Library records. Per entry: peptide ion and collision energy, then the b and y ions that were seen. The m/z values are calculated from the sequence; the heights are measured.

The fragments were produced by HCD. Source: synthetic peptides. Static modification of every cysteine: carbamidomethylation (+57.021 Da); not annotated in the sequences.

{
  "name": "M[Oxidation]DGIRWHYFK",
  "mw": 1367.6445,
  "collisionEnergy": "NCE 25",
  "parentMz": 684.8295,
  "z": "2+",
  "peakList": [[147.113, 13, "y(1)"], [294.181, 67, "y(2)"], [456.711, 27, "b(7)++"], [457.245, 31, "y(3)"], [538.243, 75, "b(8)++"], [553.798, 100, "y(8)++"], [594.303, 7, "y(4)"], [611.777, 82, "b(9)++"], [912.414, 31, "b(7)"], [1075.478, 46, "b(8)"], [1222.546, 22, "b(9)"]]
}

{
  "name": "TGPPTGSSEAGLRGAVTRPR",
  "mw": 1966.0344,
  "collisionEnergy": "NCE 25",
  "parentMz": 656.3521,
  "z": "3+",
  "peakList": [[159.076, 3, "b(2)"], [256.129, 7, "b(3)"], [353.182, 3, "b(4)"], [577.349, 5, "y(11)++"], [685.387, 7, "y(13)++"], [728.903, 7, "y(14)++"], [757.413, 16, "y(15)++"], [807.937, 17, "y(16)++"], [856.464, 100, "y(17)++"], [904.990, 11, "y(18)++"], [933.501, 2, "y(19)++"]]
}

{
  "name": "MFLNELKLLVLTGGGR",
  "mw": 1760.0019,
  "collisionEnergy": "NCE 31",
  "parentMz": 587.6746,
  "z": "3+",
  "peakList": [[175.119, 26, "y(1)"], [224.119, 5, "y(5)++"], [279.116, 36, "b(2)"], [280.661, 5, "y(6)++"], [289.162, 8, "y(3)"], [346.183, 61, "y(4)"], [392.200, 5, "b(3)"], [447.231, 100, "y(5)"], [495.278, 7, "b(8)++"], [506.243, 2, "b(4)"], [507.327, 6, "y(10)++"], [551.820, 3, "b(9)++"], [560.315, 75, "y(6)"], [563.869, 3, "y(11)++"], [628.390, 4, "y(12)++"], [635.286, 9, "b(5)"], [659.383, 61, "y(7)"], [685.412, 35, "y(13)++"], [741.954, 44, "y(14)++"], [748.370, 8, "b(6)"], [772.468, 22, "y(8)"], [815.488, 25, "y(15)++"], [876.465, 7, "b(7)"], [885.552, 22, "y(9)"], [989.549, 24, "b(8)"], [1013.647, 10, "y(10)"], [1102.633, 13, "b(9)"], [1126.731, 3, "y(11)"], [1201.701, 10, "b(10)"]]
}

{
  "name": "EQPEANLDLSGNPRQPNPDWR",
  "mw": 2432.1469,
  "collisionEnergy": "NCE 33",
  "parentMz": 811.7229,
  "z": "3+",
  "peakList": [[175.119, 15, "y(1)"], [258.108, 14, "b(2)"], [344.164, 4, "y(5)++"], [361.198, 100, "y(2)"], [668.829, 14, "y(11)++"], [712.345, 13, "y(12)++"], [768.887, 28, "y(13)++"], [784.374, 7, "y(6)"], [826.400, 30, "y(14)++"], [882.942, 20, "y(15)++"], [939.964, 16, "y(16)++"], [975.482, 43, "y(17)++"], [1040.004, 13, "y(18)++"], [1088.530, 90, "y(19)++"]]
}

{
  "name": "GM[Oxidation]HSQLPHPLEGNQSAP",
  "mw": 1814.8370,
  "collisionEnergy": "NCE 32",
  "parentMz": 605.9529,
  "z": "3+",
  "peakList": [[116.071, 100, "y(1)"], [187.108, 15, "y(2)"], [205.064, 4, "b(2)"], [342.123, 5, "b(3)"], [429.155, 6, "b(4)"], [452.708, 9, "b(8)++"], [557.214, 6, "b(5)"], [557.777, 9, "b(10)++"], [622.298, 20, "b(11)++"], [650.809, 18, "b(12)++"], [670.298, 14, "b(6)"], [707.830, 27, "b(13)++"], [771.860, 10, "b(14)++"], [815.376, 5, "b(15)++"], [815.389, 5, "y(8)"], [850.894, 6, "b(16)++"], [904.409, 15, "b(8)"]]
}

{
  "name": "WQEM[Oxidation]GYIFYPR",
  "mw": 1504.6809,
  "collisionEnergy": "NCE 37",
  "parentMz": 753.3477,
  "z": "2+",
  "peakList": [[175.119, 29, "y(1)"], [272.172, 78, "y(2)"], [315.145, 26, "b(2)"], [435.235, 48, "y(3)"], [444.188, 7, "b(3)"], [582.303, 85, "y(4)"], [695.388, 74, "y(5)"], [858.451, 25, "y(6)"], [915.472, 100, "y(7)"], [1062.508, 14, "y(8)"], [1191.550, 21, "y(9)"], [1319.609, 6, "y(10)"]]
}